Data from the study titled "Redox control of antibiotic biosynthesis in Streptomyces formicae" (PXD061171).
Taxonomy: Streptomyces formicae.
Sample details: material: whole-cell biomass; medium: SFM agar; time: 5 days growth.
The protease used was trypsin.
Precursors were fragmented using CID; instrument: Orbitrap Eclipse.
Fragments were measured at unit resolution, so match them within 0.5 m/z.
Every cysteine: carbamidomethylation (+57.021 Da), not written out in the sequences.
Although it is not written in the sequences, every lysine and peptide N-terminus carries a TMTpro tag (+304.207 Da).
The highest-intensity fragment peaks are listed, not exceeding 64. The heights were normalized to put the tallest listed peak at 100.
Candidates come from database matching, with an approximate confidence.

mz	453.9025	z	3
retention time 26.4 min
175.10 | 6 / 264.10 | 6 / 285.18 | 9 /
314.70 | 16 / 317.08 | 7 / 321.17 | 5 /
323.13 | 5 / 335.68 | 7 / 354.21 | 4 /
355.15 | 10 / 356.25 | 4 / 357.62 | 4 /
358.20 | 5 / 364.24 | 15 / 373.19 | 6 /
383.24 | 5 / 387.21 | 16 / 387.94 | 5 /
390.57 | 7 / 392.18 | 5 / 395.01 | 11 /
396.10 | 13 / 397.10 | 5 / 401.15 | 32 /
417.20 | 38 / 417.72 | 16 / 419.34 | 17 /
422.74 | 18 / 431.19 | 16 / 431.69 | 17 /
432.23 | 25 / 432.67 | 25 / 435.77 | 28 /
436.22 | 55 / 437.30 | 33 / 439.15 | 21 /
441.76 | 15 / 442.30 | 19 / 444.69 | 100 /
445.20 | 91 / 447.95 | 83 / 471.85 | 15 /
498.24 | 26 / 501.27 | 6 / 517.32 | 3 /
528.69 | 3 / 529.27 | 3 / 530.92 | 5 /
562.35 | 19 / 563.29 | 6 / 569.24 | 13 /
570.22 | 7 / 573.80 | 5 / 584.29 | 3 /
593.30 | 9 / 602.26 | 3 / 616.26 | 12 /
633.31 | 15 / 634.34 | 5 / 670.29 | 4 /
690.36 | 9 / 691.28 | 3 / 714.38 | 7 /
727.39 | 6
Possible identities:
  ADAAGTAGHER (0.99)
PTMs: only the fixed ones; Chemical formula: C49[13C]7H91N17[15N]2O20; Precursor mass error: -0.5 ppm; Bonds covered: 6 of 10; Protein: Glycerate kinase (KY5_6775, A0A291QK16); Position in protein: 2-12; Neutral mass: 1358.686 Da; Residues whose order the peaks leave open: A1-A3, G8-E10
Peak labels: y1 = 175.10 | y5^2 = 285.18 | y6^2 = 335.68 | y7^2 = 364.24 | b6-H2O^2 = 387.21 | b7-H2O^2 = 422.74 | b7^2 = 432.23 | precursor-H2O^3 = 447.95 | y4 = 498.24 | b3 = 562.35 | b3+i = 563.29 | y5 = 569.24 | b10^2 = 593.30 | b4 = 633.31 | b4+i = 634.34 | y6 = 670.29 | b5 = 690.36 | b5+i = 691.28 | y7 = 727.39